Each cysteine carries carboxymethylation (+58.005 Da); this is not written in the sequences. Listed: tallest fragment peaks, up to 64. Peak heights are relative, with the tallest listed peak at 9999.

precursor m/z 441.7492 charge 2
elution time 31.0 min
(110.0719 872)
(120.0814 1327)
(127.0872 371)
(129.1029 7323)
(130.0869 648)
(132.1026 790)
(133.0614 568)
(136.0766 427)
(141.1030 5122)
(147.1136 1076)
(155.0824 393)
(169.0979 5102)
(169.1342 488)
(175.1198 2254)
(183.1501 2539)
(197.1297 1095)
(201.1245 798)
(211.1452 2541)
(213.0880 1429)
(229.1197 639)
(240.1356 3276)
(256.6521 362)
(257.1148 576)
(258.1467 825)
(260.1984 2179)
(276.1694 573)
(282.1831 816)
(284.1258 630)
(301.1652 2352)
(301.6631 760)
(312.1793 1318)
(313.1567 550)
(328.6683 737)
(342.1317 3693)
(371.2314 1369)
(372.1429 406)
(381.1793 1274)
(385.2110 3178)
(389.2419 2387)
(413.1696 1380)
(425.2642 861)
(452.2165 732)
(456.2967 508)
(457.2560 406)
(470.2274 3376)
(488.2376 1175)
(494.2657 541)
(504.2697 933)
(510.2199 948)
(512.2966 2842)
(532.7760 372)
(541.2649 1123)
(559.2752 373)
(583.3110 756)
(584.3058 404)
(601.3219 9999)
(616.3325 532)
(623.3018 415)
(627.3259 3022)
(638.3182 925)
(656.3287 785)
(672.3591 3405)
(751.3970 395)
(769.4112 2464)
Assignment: LPAPDEKI (near certain)
Monoisotopic mass: 881.4858 Da; Precursor error: -2.2 ppm; Neutral mass: 881.484 Da
Peak assignments:
132.1026	y1
183.1501	a2
211.1452	b2
260.1984	y2
282.1831	b3
284.1258	internal-APD
301.1652	y5++
342.1317	internal-PDE
371.2314	y3-H2O
381.1793	internal-PAPD
385.2110	y7++
389.2419	y3
413.1696	internal-APDE
470.2274	internal-PDEK
494.2657	b5
504.2697	y4
510.2199	internal-PAPDE
583.3110	y5-H2O
601.3219	y5
623.3018	b6
638.3182	internal-PAPDEK
672.3591	y6
751.3970	b7
769.4112	y7

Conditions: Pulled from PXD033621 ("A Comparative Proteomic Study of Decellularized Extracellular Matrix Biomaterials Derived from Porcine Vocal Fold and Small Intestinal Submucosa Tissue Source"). Material from Sus scrofa was analysed. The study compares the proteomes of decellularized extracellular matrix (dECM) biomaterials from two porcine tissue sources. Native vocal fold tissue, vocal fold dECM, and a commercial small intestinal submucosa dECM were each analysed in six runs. Experimental condition: material: vocal fold; treatment: decellularized. Cleavage enzyme: trypsin. Measurements were performed with Orbitrap Fusion as the instrument.